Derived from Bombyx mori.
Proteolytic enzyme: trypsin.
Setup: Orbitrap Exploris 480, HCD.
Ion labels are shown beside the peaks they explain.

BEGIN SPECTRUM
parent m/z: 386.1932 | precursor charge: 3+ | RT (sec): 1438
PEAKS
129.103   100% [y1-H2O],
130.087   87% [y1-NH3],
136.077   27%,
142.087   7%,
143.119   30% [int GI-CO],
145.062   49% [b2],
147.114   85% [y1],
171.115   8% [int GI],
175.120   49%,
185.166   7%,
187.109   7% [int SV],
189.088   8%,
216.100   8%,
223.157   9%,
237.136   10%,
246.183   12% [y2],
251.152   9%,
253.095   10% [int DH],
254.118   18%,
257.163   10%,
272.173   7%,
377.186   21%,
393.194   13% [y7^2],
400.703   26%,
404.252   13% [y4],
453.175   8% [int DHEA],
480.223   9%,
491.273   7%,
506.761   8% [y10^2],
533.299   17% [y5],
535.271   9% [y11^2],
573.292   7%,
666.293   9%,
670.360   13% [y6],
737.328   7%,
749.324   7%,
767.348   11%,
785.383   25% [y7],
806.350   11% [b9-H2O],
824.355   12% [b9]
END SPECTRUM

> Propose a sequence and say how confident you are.
SGGGIDHEASVK
Confidence: almost certain, 99%
Competing matches: none in contention

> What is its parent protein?
Delta-aminolevulinic acid dehydratase (692373, A0A8R2G9E3), residues 142 to 153 (not unique: other genes encoding it, 1).

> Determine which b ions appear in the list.
b2 and b9.

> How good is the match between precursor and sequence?
Since the calculated m/z is 386.1913, the error works out to +5.0 ppm.

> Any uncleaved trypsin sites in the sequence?
None.